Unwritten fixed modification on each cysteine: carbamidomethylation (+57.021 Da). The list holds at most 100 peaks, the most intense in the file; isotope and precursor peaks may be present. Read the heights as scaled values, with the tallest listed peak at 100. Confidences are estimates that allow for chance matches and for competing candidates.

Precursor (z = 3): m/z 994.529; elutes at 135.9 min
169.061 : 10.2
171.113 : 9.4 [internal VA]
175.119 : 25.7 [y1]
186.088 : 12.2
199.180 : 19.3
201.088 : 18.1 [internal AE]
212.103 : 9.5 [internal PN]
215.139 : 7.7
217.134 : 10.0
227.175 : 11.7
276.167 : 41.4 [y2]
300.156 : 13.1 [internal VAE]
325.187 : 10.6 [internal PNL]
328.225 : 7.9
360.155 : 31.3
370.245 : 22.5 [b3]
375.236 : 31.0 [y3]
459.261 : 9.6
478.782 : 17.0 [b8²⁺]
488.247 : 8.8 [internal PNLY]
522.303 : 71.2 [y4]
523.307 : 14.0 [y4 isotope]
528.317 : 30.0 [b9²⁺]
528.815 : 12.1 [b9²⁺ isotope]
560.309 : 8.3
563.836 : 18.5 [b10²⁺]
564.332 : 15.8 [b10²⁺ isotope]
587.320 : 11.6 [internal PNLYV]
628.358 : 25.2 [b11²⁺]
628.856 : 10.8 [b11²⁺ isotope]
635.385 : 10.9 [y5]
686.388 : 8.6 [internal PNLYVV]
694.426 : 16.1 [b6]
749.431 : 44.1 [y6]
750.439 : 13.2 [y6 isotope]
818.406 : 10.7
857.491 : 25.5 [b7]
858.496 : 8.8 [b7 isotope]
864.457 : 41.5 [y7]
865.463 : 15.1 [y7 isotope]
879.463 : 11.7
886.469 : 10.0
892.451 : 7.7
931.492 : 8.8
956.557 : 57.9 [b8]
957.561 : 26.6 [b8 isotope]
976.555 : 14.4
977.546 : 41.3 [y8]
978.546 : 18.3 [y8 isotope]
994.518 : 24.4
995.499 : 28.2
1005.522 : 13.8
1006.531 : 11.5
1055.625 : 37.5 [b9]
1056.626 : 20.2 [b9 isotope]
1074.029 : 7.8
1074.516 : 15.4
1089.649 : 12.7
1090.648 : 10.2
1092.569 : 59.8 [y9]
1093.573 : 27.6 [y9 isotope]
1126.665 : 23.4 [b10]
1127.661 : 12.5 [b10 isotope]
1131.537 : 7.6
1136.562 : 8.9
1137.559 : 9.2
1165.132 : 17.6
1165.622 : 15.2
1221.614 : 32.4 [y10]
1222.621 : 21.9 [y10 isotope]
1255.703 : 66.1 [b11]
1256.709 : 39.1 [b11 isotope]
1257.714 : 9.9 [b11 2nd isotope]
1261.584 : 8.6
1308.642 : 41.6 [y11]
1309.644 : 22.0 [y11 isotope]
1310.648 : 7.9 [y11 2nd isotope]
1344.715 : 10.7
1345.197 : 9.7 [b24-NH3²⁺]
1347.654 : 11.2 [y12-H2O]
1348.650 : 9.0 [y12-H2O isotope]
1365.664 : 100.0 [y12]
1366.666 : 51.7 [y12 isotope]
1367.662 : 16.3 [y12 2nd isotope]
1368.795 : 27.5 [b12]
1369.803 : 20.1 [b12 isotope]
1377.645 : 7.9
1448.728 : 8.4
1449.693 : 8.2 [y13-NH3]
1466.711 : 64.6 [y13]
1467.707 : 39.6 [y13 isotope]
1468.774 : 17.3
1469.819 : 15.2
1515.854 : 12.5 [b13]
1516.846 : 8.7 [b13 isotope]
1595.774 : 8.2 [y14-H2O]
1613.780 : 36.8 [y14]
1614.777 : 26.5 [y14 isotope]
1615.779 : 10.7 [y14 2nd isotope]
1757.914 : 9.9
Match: KLQPNLYVVAELFTGSEDLDNIFVTR
Confidence: 99%
Other candidates: none in contention
Modified residues: none
Molecular formula: C136H213N33O42
Theoretical neutral mass: 2980.5546 Da
Bond coverage: 21 of 25
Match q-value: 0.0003
Source protein: Glycogen debranching enzyme (Agl, A6HVA9)
Observed mass: 2980.565 Da

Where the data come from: Taxon: Rattus norvegicus. Sample details: strain: Sprague-Dawley; material: liver; treatment: disulfiram; dose: 100 mg/kg body weight; medium: standard diet; time: 12 weeks. Peptides were produced with trypsin as the protease. MS2 spectra: HCD, acquired on Q Exactive.